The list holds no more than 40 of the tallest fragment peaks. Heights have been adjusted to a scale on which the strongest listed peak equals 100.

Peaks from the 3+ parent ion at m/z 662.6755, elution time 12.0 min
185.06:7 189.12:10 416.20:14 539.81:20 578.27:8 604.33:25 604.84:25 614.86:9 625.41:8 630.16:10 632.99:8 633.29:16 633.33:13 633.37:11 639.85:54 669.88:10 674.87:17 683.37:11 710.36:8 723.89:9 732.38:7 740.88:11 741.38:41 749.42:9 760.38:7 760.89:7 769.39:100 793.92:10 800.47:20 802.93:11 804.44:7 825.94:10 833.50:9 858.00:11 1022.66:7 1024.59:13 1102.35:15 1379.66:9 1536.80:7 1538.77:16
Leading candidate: (+304.21)-RFDEILEASDGIM(+15.99)VA
Estimated probability: 99%
Modified residues: a TMTpro tag on the N-terminus and oxidation on M13 | Formula: C80[13C]7H141N19[15N]2O29S | Mass error: -2.7 ppm | Share of listed intensity explained: 47% | Bond coverage: 8 of 14 | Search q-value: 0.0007 | Organism: Homo sapiens | Observed mass: 1985.005 Da | Residues the ladder does not order: R1-L6, V14-A15
Peak identities:
189.12  y2
539.81  b6 2+
604.33  b7 2+
604.84  b7 2+ isotope
639.85  b8 2+
683.37  b9 2+
732.38  b10-NH3 2+
740.88  b10 2+
760.38  b11-H2O 2+
760.89  b11-NH3 2+
769.39  b11 2+
825.94  b12 2+

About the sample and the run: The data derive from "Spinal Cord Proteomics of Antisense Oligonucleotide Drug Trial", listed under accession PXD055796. The sample was prepared from Homo sapiens. Post-mortem spinal cord tissue from C9orf72 ALS patients treated with the antisense oligonucleotide BIIB078, untreated C9orf72 ALS cases and controls was profiled by global proteomics to assess target engagement and proteome changes. Samples were TMT-multiplexed in two batches, each fractionated offline by high-pH reversed-phase chromatography. Protease: trypsin. MS2 spectra: HCD, acquired on Orbitrap Astral.